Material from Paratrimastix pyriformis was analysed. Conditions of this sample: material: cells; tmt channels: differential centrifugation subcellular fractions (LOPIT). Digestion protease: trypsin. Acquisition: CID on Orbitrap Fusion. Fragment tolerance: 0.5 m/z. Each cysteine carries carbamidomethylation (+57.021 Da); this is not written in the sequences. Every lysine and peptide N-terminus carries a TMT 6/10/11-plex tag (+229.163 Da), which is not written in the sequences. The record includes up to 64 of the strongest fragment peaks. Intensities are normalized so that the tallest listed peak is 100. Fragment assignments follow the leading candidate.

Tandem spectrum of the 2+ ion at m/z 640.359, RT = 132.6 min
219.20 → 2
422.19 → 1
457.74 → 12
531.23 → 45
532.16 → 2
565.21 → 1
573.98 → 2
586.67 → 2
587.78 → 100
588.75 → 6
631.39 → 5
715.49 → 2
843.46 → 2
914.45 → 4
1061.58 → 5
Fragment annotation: 219.20 y2 | 531.23 b3 | 715.49 b5 | 843.46 b6 | 914.45 b7 | 457.74 b7(2+) | 1061.58 b8 | 631.39 parent-H2O(2+) | 532.16 b3 13C
Top candidate: TAEAIQAFIS, confident, 99%
Mods: only the fixed ones; Formula: C55[13C]4H95N12[15N]O18; Calculated mass: 1278.7023 Da; Matched intensity: 41%; Bond coverage: 5 of 9; From protein: protein disulfide-isomerase (PAPYR_5846, A0ABQ8UI21); Organism: Paratrimastix pyriformis; Measured neutral mass: 1278.703 Da; Order not fixed by the main ion series: T1-E3, A4-I5, I9-S10